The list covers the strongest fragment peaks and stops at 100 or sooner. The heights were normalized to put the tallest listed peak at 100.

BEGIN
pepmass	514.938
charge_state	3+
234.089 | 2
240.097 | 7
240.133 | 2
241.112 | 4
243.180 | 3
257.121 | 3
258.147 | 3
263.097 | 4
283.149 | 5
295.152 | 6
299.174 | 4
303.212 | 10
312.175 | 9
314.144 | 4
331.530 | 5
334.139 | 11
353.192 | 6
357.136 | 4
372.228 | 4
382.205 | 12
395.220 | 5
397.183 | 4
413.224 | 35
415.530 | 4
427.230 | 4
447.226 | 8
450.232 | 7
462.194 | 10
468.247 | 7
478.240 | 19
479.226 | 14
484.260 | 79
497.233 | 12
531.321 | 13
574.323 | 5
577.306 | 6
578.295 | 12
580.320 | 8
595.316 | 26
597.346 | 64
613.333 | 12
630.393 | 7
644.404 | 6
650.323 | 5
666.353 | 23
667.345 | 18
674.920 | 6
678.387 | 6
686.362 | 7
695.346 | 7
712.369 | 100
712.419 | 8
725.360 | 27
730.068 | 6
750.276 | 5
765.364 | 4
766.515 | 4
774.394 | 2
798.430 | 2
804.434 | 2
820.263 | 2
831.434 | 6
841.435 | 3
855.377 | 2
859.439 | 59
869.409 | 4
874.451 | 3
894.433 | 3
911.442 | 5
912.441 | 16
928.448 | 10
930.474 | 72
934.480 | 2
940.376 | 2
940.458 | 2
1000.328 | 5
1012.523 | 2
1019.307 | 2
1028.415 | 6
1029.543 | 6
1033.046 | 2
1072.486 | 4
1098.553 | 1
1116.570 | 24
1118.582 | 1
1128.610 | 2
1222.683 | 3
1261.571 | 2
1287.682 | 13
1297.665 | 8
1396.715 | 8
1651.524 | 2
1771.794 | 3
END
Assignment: QQGLSVAFDLATHR (confidence 99%)
Modified residues: none
Calculated mass: 1541.7950 Da
Explained intensity: 63%
Cleavages seen: 11 of 13
Precursor neutral mass: 1541.792 Da
Specificity: one end was not made by the enzyme
Peak labels: 712.369 = y6, 484.260 = y4, 930.474 = y8, 597.346 = y5, 859.439 = y7, 413.224 = y3, 595.316 = b6-18, 1116.570 = y10, 666.353 = b7-18, 667.345 = b7-17, 613.333 = b6, 497.233 = b5-17, 334.139 = int(AFD), 928.448 = b9-18, 312.175 = y2, 1396.715 = y13-18, 580.320 = y5-17, 695.346 = y6-17, 240.097 = b2-17, 1029.543 = y9, 295.152 = y2-17, 831.434 = b8, 395.220 = y3-18, 299.174 = y5^2, 427.230 = b4, 314.144 = b3, 841.435 = y7-18, 257.121 = b2, 1012.523 = y9-17, 1098.553 = y10-18

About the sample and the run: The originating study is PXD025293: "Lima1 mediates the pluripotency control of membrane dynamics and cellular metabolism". Sample source (organism): Mus musculus. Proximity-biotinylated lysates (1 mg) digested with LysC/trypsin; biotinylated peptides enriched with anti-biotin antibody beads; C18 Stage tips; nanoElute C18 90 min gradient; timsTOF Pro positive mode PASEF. Sample details: treatment: proximity-dependent biotinylation of Lima1 interactors; extract: anti-biotin antibody enrichment of biotinylated peptides. Peptides were produced with trypsin as the protease. Data were collected on timsTOF Pro. The peak lists were processed by MaxQuant, which moves fragments of known charge to their 1+ m/z.